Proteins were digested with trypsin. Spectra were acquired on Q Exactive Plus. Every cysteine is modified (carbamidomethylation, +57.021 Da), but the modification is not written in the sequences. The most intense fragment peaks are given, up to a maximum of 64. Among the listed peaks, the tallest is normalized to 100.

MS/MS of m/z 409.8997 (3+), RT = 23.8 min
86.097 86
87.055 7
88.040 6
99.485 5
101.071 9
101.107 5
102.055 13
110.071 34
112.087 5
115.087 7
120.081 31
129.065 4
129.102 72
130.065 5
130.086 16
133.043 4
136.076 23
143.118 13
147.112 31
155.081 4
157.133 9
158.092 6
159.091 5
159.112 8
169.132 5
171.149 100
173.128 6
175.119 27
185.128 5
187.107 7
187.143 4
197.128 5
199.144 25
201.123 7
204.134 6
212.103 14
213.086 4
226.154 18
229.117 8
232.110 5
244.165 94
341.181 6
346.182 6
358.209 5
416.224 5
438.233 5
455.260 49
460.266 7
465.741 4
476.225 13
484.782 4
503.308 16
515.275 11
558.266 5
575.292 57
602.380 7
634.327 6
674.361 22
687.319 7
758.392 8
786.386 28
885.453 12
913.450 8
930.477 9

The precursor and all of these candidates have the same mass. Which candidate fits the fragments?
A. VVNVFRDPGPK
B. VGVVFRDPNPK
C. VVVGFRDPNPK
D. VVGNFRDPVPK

C - VVVGFRDPNPK. Series b and y, matched ions: 5 for A, 4 for B, 8 for C and 5 for D.

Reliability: 0.99
Explained peaks: 87.055: immonium N; 88.040: immonium D; 101.107: immonium K; 112.087: immonium R-17; 120.081: immonium F; 129.102: y1-18; 130.086: y1-17; 147.112: y1; 171.149: a2; 199.144: b2; 226.154: y2-18; 244.165: y2; 341.181: y3-17; 358.209: y3; 438.233: y4-17; 455.260: y4; 460.266: int. VGFR; 465.741: y8(2+); 476.225: int. GFRD; 515.275: y9(2+); 913.450: y8-17; 930.477: y8